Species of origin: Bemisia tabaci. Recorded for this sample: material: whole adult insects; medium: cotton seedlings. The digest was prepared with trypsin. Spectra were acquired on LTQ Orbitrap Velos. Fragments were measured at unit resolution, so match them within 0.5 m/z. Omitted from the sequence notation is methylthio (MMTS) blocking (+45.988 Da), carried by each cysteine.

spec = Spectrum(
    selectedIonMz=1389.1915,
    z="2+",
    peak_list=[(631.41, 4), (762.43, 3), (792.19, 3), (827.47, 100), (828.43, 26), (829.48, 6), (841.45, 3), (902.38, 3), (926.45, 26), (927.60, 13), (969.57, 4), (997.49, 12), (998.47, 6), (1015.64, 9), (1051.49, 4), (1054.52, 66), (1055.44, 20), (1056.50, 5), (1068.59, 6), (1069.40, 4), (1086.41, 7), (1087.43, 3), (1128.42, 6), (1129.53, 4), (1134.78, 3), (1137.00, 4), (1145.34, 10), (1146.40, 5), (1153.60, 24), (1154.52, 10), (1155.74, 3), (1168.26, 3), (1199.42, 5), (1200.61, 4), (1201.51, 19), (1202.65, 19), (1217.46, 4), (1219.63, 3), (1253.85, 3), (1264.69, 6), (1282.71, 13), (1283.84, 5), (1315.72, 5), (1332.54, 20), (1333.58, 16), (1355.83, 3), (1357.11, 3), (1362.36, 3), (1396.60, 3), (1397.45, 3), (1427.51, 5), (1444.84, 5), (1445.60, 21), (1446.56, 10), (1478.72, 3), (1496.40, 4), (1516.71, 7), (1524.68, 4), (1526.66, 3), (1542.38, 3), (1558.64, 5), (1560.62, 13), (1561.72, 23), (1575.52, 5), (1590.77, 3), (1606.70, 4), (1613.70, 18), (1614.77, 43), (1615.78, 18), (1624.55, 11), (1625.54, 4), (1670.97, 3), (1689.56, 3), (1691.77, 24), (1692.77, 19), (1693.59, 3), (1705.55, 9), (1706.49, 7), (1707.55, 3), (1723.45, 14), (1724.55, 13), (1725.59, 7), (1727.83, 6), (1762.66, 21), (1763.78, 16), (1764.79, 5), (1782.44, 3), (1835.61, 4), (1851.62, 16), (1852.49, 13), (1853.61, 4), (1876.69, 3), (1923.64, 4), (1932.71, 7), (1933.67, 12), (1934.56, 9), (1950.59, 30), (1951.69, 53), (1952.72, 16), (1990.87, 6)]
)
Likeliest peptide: VDIDENTDLAMDYEVGAVPVLLVMR (confidence 0.99)
Molecular formula: C121H197N29O41S2; Protein: Thioredoxin domain-containing protein (BEMITA_LOCUS9605, A0A9P0AHP4); Position in protein: 86-110; Order not fixed by the main ion series: V1-T7, L9-A10, P19-V20, L21-R25
Matched peaks: 631.41: y5, 827.47: y7, 828.43: y7+i, 902.38: b8, 926.45: y8, 927.60: y8+i, 997.49: y9, 1054.52: y10, 1055.44: y10+i, 1086.41: b10, 1087.43: b10+i, 1153.60: y11, 1154.52: y11+i, 1199.42: b11-18, 1200.61: b11-18+i, 1217.46: b11, 1264.69: y12-18, 1282.71: y12, 1283.84: y12+i, 1332.54: b12, 1333.58: b12+i, 1445.60: y13, 1446.56: y13+i, 1560.62: y14, 1624.55: b14, 1625.54: b14+i, 1691.77: y15, 1692.77: y15+i, 1705.55: b15-18, 1723.45: b15, 1724.55: b15+i, 1762.66: y16 or b16-18, 1851.62: b17, 1852.49: b17+i, 1932.71: b18-18, 1933.67: b18-17, 1934.56: b18-17+i, 1950.59: b18, 1990.87: y18